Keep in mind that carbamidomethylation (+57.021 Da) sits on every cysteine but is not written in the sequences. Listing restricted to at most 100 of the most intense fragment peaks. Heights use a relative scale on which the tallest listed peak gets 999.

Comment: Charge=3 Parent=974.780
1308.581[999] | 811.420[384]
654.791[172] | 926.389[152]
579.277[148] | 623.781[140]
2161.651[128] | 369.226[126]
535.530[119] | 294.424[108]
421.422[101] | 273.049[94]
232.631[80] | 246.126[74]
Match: CGTLSSPPSASEAVAAQPGEVTMDAMMAR
Probability correct: 0.60
Also possible: n/a
Observed mass: 2921.318 Da
Peak annotations: 1308.58 (y12); 654.79 (y12^2+); 926.39 (y8); 579.28 (y5)

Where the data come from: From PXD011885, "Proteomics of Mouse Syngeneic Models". The biological source of the sample is Mus musculus. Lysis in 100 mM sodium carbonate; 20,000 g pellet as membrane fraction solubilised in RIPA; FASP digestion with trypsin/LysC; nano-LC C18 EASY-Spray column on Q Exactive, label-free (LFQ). Experimental condition: strain: EL4; tumor type: T cell lymphoma; extract: membrane-enriched fraction. The protease used was trypsin. Measured on Q Exactive (HCD).